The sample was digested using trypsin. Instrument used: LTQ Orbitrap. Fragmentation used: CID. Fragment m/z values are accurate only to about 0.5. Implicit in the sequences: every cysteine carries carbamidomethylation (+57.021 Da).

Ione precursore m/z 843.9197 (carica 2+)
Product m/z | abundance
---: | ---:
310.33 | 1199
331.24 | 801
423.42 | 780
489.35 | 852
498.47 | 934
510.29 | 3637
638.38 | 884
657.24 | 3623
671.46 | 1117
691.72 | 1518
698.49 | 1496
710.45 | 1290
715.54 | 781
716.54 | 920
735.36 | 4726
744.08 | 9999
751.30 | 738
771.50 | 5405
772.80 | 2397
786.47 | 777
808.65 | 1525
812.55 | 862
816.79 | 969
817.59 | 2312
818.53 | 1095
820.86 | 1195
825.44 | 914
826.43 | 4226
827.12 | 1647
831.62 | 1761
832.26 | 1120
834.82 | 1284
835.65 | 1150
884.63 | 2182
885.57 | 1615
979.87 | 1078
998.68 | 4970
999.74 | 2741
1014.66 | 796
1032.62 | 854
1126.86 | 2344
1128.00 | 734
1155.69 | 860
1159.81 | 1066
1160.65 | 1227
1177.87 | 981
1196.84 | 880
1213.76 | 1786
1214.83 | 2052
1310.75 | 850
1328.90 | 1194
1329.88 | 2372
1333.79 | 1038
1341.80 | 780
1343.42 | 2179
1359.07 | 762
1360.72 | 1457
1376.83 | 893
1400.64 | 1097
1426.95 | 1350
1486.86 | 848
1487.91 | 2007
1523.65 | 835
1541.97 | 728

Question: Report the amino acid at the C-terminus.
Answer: Lysine [K].

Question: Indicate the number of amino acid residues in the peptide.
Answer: 15 residues in total.

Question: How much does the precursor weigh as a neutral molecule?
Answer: 1685.825 Da, from (m/z − 1.00728) × 2.

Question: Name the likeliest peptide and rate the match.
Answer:
#1 SISADSQNLNFSIYK (confidence 99%)

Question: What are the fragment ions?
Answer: y13++ at 744.08, y6 at 771.50, y8 at 998.68, y4 at 510.29, y8 iso1 at 999.74, y7 at 884.63, y10 at 1213.76, b13-NH3 at 1360.72, b11-NH3 at 1160.65, y2 at 310.33, y11 at 1328.90, b7-H2O at 671.46, y11-H2O at 1310.75, y13 at 1486.86, a4 at 331.24, y3 at 423.42, b8-NH3 at 786.47